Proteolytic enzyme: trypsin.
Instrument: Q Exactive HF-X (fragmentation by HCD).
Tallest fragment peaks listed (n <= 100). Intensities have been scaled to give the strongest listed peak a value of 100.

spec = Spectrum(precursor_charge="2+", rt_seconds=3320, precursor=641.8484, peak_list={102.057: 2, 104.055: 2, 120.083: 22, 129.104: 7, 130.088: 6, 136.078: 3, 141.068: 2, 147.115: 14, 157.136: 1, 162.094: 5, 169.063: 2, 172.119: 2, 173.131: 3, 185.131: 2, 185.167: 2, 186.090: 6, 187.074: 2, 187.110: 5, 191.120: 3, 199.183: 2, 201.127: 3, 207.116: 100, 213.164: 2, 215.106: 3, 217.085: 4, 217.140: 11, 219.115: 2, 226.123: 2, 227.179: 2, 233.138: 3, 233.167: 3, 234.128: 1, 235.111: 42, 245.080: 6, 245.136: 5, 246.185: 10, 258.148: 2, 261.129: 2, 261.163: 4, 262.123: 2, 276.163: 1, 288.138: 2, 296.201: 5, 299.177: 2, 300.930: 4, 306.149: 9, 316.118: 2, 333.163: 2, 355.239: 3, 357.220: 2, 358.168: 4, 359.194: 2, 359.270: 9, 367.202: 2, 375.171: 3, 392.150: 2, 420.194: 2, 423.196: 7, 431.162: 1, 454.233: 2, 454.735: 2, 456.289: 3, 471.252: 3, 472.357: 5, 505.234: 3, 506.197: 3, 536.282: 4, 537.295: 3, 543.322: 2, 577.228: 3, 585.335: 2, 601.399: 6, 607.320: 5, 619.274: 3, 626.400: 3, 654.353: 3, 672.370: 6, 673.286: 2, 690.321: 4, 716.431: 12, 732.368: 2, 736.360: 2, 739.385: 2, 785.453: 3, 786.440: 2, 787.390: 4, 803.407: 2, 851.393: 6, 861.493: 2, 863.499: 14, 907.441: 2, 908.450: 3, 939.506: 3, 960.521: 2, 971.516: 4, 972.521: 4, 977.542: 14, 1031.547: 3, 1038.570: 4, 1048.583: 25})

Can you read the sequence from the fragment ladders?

Precursor neutral mass is 1281.682 Da (m/z 641.8484, charge state 2+).

y ladder, read from the C-terminal end, beginning with water plus a proton (19.018):
y1 147.115: +128.097 = K
y2 246.185: +99.070 = V
y3 359.270: +113.085 = L/I
y4 472.357: +113.087 = L/I
y5 601.399: +129.042 = E
y6 716.431: +115.032 = D
y7 863.499: +147.068 = F
y8 977.542: +114.043 = N
y9 1048.583: +71.041 = A
MH+ minus the last y ion: 234.11 = a gap, perhaps A + Y, or F + S, or H + P

Start at 1.007 (a proton) and follow the b series from the N-terminus:
b2 235.111: +234.104 = a gap, perhaps A + Y, or F + S, or H + P
b3 306.149: +71.038 = A
b4 420.194: +114.045 = N

What the steps support is [234.104 Da]ANFDELLVK; they leave the rest open. L is written for L/I.

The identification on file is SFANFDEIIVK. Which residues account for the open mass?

234.104 Da is SF, whose residues add up to 234.100.
Calculated mass 1281.661 Da; observed 1281.682 Da.

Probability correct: 99%
Assignments:
- 147.115: y1
- 246.185: y2
- 359.270: y3
- 472.357: y4
- 601.399: y5
- 716.431: y6
- 863.499: y7
- 977.542: y8
- 1048.583: y9
- 235.111: b2
- 306.149: b3
- 420.194: b4
- 129.104: y1-H2O
- 130.088: y1-NH3
- 960.521: y8-NH3
- 1031.547: y9-NH3
- 288.138: b3-H2O
- 207.116: a2
- 185.167: internal IV-CO
- 186.090: internal AN
- 191.120: internal FA-CO
- 199.183: internal II-CO
- 213.164: internal IV
- 217.085: internal DE-CO
- 219.115: internal FA
- 227.179: internal II
- 234.128: internal NF-CO
- 245.080: internal DE
- 262.123: internal NF
- 333.163: internal FAN
- 358.168: internal DEI
- 392.150: internal FDE
- 471.252: internal DEII
- 505.234: internal FDEI
- 506.197: internal NFDE
- 102.057: immonium E
- 120.083: immonium F